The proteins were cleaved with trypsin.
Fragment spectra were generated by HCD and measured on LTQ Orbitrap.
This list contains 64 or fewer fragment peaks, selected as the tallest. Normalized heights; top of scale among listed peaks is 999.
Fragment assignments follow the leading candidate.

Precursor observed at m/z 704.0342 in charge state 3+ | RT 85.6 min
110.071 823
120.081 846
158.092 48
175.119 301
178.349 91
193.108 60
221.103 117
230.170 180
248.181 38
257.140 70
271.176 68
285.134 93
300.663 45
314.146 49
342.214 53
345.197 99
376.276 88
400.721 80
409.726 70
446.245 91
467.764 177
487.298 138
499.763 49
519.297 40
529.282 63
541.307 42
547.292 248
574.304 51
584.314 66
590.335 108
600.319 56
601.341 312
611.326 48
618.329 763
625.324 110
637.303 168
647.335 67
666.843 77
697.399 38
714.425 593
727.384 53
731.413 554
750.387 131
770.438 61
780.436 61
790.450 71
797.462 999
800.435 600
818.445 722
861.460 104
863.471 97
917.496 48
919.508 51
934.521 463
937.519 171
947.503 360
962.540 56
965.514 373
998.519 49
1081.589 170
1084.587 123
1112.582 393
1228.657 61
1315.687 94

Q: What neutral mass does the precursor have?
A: The calculation (m/z − 1.00728) × 3 returns 2109.081 Da.

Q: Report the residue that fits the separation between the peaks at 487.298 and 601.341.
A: Observed 114.043, residue mass 114.043, matched to asparagine (N).

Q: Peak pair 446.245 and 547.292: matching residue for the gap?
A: Measured gap 101.047 versus residue mass 101.048: a match to threonine (T).

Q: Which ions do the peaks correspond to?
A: 110.071 [imm(H)], 120.081 [imm(F)], 158.092 [y1-NH3], 175.119 [y1], 230.170 [intact tag], 257.140 [int. FH-CO], 271.176 [y2-NH3], 285.134 [int. FH], 314.146 [int. NGAA], 342.214 [y3-NH3], 345.197 [b1], 446.245 [b2], 467.764 [y9-CH4SO++], 487.298 [y5], 499.763 [y9++], 519.297 [a3], 529.282 [b3-H2O], 547.292 [b3], 584.314 [y6-NH3], 590.335 [a4], 600.319 [b4-H2O], 601.341 [y6], 618.329 [b4], 625.324 [b9++], 697.399 [y7-NH3], 714.425 [y7], 731.413 [b5], 790.450 [a6], 797.462 [y8-CH4SO], 800.435 [b6-H2O], 818.445 [b6], 861.460 [y8], 934.521 [y9-CH4SO], 937.519 [a7], 947.503 [b7-H2O], 965.514 [b7], 998.519 [y9], 1081.589 [y10-CH4SO], 1084.587 [a8], 1112.582 [b8], 1228.657 [y11-CH4SO], 1315.687 [y12-CH4SO]

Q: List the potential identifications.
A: [TMT6plex]-DTTALSFFHM[Oxidation]LNGAALR
P(correct): 0.99

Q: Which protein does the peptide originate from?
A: Leucine-rich PPR motif-containing protein, mitochondrial (LRPPRC, P42704, Homo sapiens), residues 783 to 799.

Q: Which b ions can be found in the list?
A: b1, b2, b3, b4, b5, b6, b7, b8 and b9.